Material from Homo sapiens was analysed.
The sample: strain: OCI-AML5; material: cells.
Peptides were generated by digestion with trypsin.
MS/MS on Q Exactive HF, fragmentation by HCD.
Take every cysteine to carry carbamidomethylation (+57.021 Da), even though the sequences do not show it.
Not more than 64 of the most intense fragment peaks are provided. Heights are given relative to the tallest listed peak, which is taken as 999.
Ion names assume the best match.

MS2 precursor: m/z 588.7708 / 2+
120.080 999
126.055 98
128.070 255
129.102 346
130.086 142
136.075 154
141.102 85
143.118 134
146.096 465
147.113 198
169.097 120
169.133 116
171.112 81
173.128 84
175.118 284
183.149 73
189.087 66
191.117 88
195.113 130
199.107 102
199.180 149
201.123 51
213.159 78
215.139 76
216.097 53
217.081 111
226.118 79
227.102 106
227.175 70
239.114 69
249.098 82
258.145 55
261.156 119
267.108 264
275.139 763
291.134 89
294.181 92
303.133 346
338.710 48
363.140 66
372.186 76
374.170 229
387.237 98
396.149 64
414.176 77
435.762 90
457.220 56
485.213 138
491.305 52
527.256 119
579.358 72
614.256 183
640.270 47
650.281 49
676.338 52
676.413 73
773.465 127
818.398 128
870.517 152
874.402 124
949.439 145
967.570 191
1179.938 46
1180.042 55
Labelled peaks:
y1 +K 147.113
y2 +N 261.156
y4 +HE 527.256
y7 +AFE 874.402
b2 +(+26)-FE 303.133
b3 +A 374.170
b5 +FE 650.281
y1-H2O 129.102
y1-NH3 130.086
y3-H2O 372.186
a1 146.096
a2 275.139
int. EHE 396.149
int. FEH 414.176
int. AFEH 485.213
immonium F 120.080
Possible sequences:
* (+26)-FEAFEHENK (fairly confident, 85%)
PTMs: an acetaldehyde adduct on the N-terminus; Precursor error: +2.0 ppm; Cleavages seen: 5 of 8; Source protein: Vacuolar protein sorting-associated protein 29 (VPS29, Q9UBQ0)